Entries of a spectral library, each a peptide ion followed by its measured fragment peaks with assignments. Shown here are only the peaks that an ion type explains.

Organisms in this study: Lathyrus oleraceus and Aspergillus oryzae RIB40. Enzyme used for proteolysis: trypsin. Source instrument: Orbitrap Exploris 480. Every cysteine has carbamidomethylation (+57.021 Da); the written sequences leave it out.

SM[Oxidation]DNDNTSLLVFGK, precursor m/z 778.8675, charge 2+
-----
129.10,18.8 = y1-H2O
130.09,15.4 = y1-NH3
147.11,39.2 = y1
171.08,15.4 = b2-CH4SO
204.13,66.6 = y2
235.08,35.7 = b2
350.10,13.7 = b3
351.20,100.0 = y3
450.27,43.8 = y4
563.36,26.2 = y5
676.44,11.8 = y6
763.48,22.7 = y7
864.52,20.9 = y8
978.57,10.6 = y9
1093.60,10.8 = y10
1207.61,15.6 = y11
1305.64,12.6 = y12-NH3
1322.67,37.9 = y12
-----
Match confidence: confident, 99%

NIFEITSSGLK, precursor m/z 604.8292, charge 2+
-----
120.08,12.7 = Imm-F
129.10,1.6 = y1-H2O
147.11,2.6 = y1
200.14,100.0 = a2
228.13,25.0 = b2
233.16,1.7 = internal-IF-CO
249.12,4.9 = internal-FE-CO
260.20,1.1 = y2
261.16,1.2 = internal-IF
277.12,8.0 = internal-FE
317.22,3.9 = y3
375.20,5.2 = b3
390.20,2.5 = internal-IFE
404.25,5.0 = y4
491.28,9.3 = y5
504.25,2.6 = b4
592.33,18.0 = y6
705.42,20.7 = y7
816.45,3.8 = y8-H2O
817.43,1.4 = y8-NH3
834.46,24.5 = y8
963.51,3.4 = y9-H2O
981.53,74.8 = y9
-----
Match confidence: confident, 99%

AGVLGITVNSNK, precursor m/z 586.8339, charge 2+
-----
129.10,13.5 = y1-H2O
147.11,6.6 = y1
173.13,8.6 = internal-TV-CO
183.11,11.2 = internal-TV-H2O
201.12,7.1 = internal-TV
215.14,6.3 = internal-IT
228.13,60.9 = b3
270.18,5.4 = internal-GVL
348.19,8.6 = y3
370.24,5.6 = a5
398.24,11.5 = b5
445.21,7.9 = y4-NH3
462.23,19.2 = y4
561.30,14.2 = y5
662.35,45.9 = y6
775.44,16.9 = y7
814.44,5.5 = y8-H2O
832.45,100.0 = y8
945.54,36.7 = y9
-----
Match confidence: confident, 99%